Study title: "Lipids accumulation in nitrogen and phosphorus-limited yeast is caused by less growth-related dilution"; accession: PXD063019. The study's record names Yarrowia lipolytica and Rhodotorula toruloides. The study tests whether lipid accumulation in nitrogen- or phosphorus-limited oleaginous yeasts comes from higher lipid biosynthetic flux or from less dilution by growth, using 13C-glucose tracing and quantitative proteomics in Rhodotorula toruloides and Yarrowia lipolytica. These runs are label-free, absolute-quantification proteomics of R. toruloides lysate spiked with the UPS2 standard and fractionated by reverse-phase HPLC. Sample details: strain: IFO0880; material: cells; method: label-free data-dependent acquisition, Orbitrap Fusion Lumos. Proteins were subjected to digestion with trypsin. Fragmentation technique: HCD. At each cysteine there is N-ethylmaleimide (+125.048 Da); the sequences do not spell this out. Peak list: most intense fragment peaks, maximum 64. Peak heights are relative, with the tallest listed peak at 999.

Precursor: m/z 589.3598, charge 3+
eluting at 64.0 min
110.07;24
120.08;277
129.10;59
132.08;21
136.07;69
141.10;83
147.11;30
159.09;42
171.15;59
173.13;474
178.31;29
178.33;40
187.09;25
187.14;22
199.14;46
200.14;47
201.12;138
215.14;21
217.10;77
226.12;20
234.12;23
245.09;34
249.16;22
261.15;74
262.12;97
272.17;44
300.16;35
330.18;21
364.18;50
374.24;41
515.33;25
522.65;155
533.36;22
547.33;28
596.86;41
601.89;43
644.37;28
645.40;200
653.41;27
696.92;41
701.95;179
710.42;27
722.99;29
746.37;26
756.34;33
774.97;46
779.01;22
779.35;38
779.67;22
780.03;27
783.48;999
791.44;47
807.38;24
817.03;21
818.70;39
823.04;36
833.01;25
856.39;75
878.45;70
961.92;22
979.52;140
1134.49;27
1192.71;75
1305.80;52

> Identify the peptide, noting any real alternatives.
TVYLSHLRPILVINK
Confidence: 99%

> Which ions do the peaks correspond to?
783.48 = y13++; 173.13 = a2; 645.40 = y11++; 701.95 = y12++; 522.65 = y13+++; 201.12 = b2; 261.15 = y2; 136.07 = Imm-Y; 129.10 = y1-H2O; 364.18 = b3; 774.97 = y13-NH3++; 601.89 = y10++; 696.92 = b12++; 374.24 = y3; 147.11 = y1; 833.01 = y14++; 110.07 = Imm-H; 533.36 = y9++